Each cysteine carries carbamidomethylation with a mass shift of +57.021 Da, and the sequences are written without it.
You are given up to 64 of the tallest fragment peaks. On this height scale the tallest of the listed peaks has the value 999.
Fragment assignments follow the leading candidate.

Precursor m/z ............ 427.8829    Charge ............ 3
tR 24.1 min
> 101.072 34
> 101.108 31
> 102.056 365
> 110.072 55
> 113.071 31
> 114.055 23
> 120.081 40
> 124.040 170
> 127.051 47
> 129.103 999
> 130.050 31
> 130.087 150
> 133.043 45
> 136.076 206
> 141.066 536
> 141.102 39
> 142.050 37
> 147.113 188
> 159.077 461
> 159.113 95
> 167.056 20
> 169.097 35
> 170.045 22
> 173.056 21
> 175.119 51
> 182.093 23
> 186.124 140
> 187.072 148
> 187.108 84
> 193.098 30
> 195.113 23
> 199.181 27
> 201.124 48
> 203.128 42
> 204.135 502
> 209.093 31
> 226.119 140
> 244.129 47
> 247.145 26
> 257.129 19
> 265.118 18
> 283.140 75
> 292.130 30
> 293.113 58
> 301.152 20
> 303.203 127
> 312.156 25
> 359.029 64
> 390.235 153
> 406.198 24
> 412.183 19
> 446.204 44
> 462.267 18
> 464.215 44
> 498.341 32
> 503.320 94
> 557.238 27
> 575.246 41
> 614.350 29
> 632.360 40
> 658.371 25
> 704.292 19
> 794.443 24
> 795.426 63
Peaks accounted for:
ion	m/z
y1	147.113
y2	204.135
y3	303.203
y4	390.235
y5	503.320
y6	632.360
y7	795.426
y8^2	462.267
b2	187.072
y1-H2O	129.103
y1-NH3	130.087
y2-H2O	186.124
y2-NH3	187.108
y6-H2O	614.350
a2	159.077
int SVG-H2O	226.119
int SVG	244.129
int GDK	301.152
int YQ[Deamidated]L	406.198
int GDKY	464.215
immonium K	101.108
immonium E	102.056
immonium Y	136.076
Best hit: GEGDKYQ[Deamidated]LSVGK
Certainty: 99%
Mods: deamidation on Q7
Mass error: +1.6 ppm
Protein: Fibrinogen beta chain (FGB, F6PH38)
Position in protein: 367-378
Neutral mass: 1280.627 Da
Residues the ladder does not order: G1-E2, G3-D4

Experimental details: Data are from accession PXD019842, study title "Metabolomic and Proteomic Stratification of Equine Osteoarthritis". The sample is from Equus caballus. Proteolytic enzyme: trypsin. Mass spectrometer: Q Exactive.